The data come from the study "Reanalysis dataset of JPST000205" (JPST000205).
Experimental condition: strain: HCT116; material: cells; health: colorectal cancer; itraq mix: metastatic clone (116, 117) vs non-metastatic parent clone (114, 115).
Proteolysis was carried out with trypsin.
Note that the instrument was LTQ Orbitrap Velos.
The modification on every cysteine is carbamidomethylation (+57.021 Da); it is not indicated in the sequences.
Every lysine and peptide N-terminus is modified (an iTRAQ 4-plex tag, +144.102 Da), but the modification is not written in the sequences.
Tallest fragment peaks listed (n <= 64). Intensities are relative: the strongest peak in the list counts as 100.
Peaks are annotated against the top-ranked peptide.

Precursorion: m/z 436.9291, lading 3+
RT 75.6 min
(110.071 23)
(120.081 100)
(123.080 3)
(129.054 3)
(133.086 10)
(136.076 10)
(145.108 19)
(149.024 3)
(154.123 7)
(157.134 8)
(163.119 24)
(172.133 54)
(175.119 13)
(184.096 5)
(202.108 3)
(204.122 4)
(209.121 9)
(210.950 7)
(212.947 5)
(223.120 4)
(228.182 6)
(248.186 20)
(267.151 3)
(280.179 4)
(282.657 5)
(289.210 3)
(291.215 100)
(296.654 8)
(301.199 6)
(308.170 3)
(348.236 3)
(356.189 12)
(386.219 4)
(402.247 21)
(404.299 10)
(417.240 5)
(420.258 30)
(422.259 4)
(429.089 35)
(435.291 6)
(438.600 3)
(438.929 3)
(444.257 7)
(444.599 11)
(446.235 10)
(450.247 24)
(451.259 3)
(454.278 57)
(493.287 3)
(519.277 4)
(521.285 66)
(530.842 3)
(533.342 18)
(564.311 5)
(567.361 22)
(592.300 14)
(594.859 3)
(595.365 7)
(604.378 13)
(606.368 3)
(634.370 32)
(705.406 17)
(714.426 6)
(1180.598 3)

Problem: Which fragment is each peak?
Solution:
- y(1), 291.215
- b(4), 521.285
- b(5), 634.370
- y(2), 420.258
- b(3), 450.247
- y(2)-H2O, 402.247
- tag ion, 145.108
- y(3), 533.342
- b(6), 705.406
- y(4), 604.378
- imm(Y), 136.076
- a(4), 493.287
- a(5), 606.368

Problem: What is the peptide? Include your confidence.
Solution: AYAALAALEK - almost certain

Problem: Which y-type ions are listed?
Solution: y1, y2, y3 and y4.

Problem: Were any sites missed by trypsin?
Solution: None present.

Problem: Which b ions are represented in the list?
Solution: b3, b4, b5 and b6.